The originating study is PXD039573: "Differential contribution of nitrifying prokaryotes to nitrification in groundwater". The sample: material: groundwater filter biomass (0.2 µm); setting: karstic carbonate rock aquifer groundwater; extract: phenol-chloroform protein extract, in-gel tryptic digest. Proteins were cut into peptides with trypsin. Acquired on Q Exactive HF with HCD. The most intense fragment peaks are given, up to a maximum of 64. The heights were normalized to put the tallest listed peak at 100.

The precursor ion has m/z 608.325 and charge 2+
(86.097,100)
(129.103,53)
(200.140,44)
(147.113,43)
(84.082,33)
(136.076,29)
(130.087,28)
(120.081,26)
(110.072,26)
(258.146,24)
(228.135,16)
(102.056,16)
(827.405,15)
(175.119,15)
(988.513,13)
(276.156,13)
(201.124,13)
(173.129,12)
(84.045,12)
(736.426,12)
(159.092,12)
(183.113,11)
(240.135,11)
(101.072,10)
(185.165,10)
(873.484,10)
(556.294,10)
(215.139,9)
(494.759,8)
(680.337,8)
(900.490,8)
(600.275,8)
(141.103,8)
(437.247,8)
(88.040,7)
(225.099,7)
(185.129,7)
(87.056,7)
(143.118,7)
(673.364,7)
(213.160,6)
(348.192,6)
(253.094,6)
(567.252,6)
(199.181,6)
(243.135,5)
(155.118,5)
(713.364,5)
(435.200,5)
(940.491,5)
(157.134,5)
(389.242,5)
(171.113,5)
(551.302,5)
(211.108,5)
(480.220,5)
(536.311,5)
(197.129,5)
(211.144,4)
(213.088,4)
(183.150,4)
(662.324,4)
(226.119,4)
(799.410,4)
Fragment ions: [(147.113, "y(1) +K"), (276.156, "y(2) +E"), (389.242, "y(3) +I"), (536.311, "y(4) +F"), (736.426, "y(6) +SI"), (873.484, "y(7) +H"), (437.247, "y(7)^2"), (988.513, "y(8) +D"), (494.759, "y(8)^2"), (551.302, "y(9)^2 +L"), (228.135, "b(2) +NL"), (480.220, "b(4) +DH"), (567.252, "b(5) +S"), (680.337, "b(6) +I"), (827.405, "b(7) +F"), (940.491, "b(8) +I"), (129.103, "y(1)-H2O"), (130.087, "y(1)-NH3"), (258.146, "y(2)-H2O"), (211.108, "b(2)-NH3"), (662.324, "b(6)-H2O"), (87.056, "a(1)"), (200.140, "a(2)"), (799.410, "a(7)"), (173.129, "int(SI-CO)"), (183.113, "int(SI-H2O)"), (201.124, "int(SI)"), (215.139, "int(IE-CO)"), (225.099, "int(HS)"), (243.135, "int(IE)"), (253.094, "int(DH)"), (348.192, "int(SIF)"), (84.045, "immonium E-H2O"), (84.082, "immonium K-NH3"), (86.097, "immonium L/I"), (88.040, "immonium D"), (102.056, "immonium E"), (110.072, "immonium H"), (120.081, "immonium F")]
Top candidate: NLDHSIFIEK
Confidence: 0.99
Calculated mass: 1214.6295 Da
Share of listed intensity explained: 76%
Cleavages seen: 9 of 9
Precursor neutral mass: 1214.635 Da
Order not fixed by the main ion series: none